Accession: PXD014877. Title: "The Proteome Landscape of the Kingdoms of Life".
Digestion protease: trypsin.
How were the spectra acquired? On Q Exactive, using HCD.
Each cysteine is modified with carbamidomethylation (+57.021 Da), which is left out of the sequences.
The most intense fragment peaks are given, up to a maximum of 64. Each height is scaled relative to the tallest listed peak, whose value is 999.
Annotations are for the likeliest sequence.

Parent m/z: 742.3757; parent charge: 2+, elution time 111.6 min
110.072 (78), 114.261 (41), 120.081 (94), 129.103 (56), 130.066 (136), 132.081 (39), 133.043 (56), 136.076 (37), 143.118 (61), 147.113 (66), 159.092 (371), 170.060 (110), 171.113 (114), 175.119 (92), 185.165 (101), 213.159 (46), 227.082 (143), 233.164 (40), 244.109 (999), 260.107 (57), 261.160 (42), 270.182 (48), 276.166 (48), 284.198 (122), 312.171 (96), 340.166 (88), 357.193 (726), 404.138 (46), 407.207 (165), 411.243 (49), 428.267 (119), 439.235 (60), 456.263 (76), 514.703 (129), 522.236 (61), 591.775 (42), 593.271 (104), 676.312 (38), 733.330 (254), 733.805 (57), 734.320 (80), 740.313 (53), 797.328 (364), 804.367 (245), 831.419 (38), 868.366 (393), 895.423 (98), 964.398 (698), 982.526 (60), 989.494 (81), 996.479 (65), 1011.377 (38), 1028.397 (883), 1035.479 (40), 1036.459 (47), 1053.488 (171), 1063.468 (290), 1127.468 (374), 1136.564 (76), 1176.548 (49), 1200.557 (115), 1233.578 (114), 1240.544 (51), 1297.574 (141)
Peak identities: 147.113: y1 | 895.423: y8 | 1053.488: y10 | 1200.557: y11 | 171.113: b2 | 284.198: b3 | 129.103: y1-18 | 831.419: y8-64 | 989.494: y10-64 | 1035.479: y10-18 | 1036.459: y10-17 | 1136.564: y11-64 | 591.775: y11-18^2+ | 143.118: a2 | 120.081: immonium F
Leading candidate: GLIFGTGTM(+15.99)DSQIK
Reliability: 0.85
Modified residues: oxidation on M9
Mass error: -1.3 ppm
Matched intensity: 13%
Specificity: one end was not made by the enzyme